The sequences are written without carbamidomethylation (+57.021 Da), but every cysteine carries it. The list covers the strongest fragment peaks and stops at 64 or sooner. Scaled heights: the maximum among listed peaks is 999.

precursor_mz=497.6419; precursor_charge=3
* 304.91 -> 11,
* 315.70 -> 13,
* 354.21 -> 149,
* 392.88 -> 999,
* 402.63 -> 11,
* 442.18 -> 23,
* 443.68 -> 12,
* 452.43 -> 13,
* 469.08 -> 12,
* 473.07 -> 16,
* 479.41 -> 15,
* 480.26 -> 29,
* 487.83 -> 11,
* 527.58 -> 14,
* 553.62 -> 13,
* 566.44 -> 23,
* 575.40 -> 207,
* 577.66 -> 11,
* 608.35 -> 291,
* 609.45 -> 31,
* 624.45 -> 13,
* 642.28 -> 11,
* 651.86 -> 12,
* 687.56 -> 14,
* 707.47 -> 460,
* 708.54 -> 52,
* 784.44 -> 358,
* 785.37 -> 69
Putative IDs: {"KGVPILVPGLCLPK": "strong"}
Chemical formula: C70H123N17O16S; Bonds covered: 2 of 13; Observed mass: 1489.904 Da; Order not fixed by the main ion series: K1-L6, P8-K14
Peak annotations:
- b7^2+ or a4, 354.21
- y7^2+, 392.88
- y8^2+, 442.18
- b6, 608.35
- b6 isotope, 609.45
- b7, 707.47
- b7 isotope, 708.54
- y7, 784.44
- y7 isotope, 785.37

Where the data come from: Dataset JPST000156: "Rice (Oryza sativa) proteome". Sample organism: Oryza sativa. Conditions of this sample: material: undifferentiated cultured cells; extract: tryptic digest. Digestion: trypsin. Spectrometer: LTQ Orbitrap. The fragment scans are low resolution (about ±0.5 m/z).